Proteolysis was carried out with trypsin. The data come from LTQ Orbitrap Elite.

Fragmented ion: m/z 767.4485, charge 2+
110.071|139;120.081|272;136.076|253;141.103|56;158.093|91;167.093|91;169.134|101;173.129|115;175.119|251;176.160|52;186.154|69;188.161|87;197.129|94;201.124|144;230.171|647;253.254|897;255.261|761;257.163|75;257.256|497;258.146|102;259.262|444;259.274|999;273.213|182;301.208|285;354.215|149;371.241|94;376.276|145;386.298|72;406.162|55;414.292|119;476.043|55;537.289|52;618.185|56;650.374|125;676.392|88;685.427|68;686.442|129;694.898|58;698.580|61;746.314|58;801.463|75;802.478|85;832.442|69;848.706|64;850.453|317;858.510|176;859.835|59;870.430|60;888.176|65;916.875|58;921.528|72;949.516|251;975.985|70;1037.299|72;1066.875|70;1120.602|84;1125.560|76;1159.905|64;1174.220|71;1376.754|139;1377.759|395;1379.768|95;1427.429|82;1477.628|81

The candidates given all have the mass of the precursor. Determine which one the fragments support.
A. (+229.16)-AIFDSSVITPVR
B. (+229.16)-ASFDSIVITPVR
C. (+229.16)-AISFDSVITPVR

Result: A, (+229.16)-AIFDSSVITPVR. b and y ion matches: 9 for A, 5 for B and 7 for C.

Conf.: 0.99
Explained peaks: 120.081 = imm(F); 158.093 = y_1-NH3; 175.119 = y_1; 230.171 = whole tag; 257.163 = y_2-NH3; 273.213 = a_1; 301.208 = b_1; 354.215 = y_3-NH3; 371.241 = y_3; 386.298 = a_2; 414.292 = b_2; 676.392 = b_4; 832.442 = b_6-H2O; 850.453 = b_6; 858.510 = y_8; 921.528 = a_7; 949.516 = b_7; 1120.602 = y_10